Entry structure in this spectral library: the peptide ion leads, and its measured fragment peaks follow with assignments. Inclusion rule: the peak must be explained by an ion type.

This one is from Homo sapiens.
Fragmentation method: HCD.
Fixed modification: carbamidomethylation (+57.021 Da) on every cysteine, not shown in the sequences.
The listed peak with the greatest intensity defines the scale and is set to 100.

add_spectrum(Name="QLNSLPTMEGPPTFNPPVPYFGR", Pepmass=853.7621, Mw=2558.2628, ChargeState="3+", peak_mz=[101.071, 120.081, 155.081, 169.133, 175.119, 181.097, 195.112, 197.128, 199.107, 214.155, 232.140, 242.149, 294.180, 297.155, 315.166, 320.166, 339.165, 356.191, 379.208, 425.215, 426.197, 443.226, 459.190, 466.752, 516.214, 528.312, 538.298, 539.286, 556.308, 639.324, 738.392, 744.884, 835.445, 932.497, 1002.494, 1046.540, 1054.479, 1071.507, 1193.619, 1391.711], rel=[5, 18, 6, 7, 7, 6, 5, 12, 5, 9, 9, 13, 11, 5, 5, 8, 7, 7, 5, 12, 12, 12, 10, 76, 7, 6, 15, 6, 17, 63, 5, 32, 41, 100, 6, 28, 5, 7, 14, 6], annotation=["a1", "Imm-F", "internal GP", "internal PV-CO", "y1", "internal PT-H2O", "internal PP", "internal PV", "internal PT", "a2", "y2", "b2", "internal PPV", "internal LNS-H2O", "internal LNS", "y5²⁺", "b3-NH3", "b3", "y3", "b4-H2O", "b4-NH3", "b4", "internal PTME", "y8²⁺", "internal PTMEG", "a5", "b5-H2O", "b5-NH3", "b5", "y5", "y6", "y13²⁺", "y7", "y8", "y18²⁺", "y9", "b10-NH3", "b10", "y10", "y12"])
Match confidence: 99%

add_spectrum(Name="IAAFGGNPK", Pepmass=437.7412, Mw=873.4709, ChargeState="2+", peak_mz=[120.081, 129.102, 130.086, 147.112, 157.133, 185.128, 191.118, 219.112, 226.154, 229.093, 244.165, 256.165, 310.163, 341.180, 358.208, 376.160, 398.205, 415.229, 472.250, 619.318, 690.355, 761.392], rel=[28, 37, 22, 25, 76, 76, 18, 3, 16, 5, 44, 13, 8, 9, 7, 6, 5, 7, 70, 40, 100, 41], annotation=["Imm-F", "y1-H2O", "y1-NH3", "y1", "a2", "b2", "internal AF-CO", "internal AF", "y2-H2O", "internal GGN", "y2", "b3", "y6²⁺", "y3-NH3", "y3", "internal FGGN", "y4-NH3", "y4", "y5", "y6", "y7", "y8"])
Match confidence: 99%

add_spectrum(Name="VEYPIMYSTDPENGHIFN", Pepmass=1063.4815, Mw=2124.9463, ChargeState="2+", peak_mz=[110.072, 136.076, 183.149, 201.123, 211.144, 229.118, 261.123, 280.128, 308.171, 342.184, 374.206, 392.182, 489.232, 505.247, 530.271, 535.222, 587.291, 602.316, 648.311, 701.330, 733.357, 810.355, 867.889, 896.415, 910.402, 927.433, 949.417, 1042.451, 1143.496, 1213.505, 1230.530, 1393.601, 1507.588, 1524.634, 1734.787], rel=[7, 46, 61, 28, 64, 100, 15, 6, 8, 45, 21, 24, 14, 36, 7, 16, 7, 15, 33, 7, 27, 6, 18, 7, 23, 94, 15, 16, 6, 8, 40, 36, 6, 23, 8], annotation=["Imm-H", "Imm-Y", "internal PI-CO", "a2", "internal PI", "b2", "internal YP", "y2", "internal GHI", "internal PIM", "internal YPI", "b3", "b4", "internal YPIM", "y4", "internal PENGH", "y5", "b5", "internal PENGHI", "y6", "b6", "y14-H2O²⁺", "y15²⁺", "b7", "y8-NH3", "y8", "y16²⁺", "y9", "y10", "y11-NH3", "y11", "y12", "y13-NH3", "y13", "y15"])
Match confidence: 99%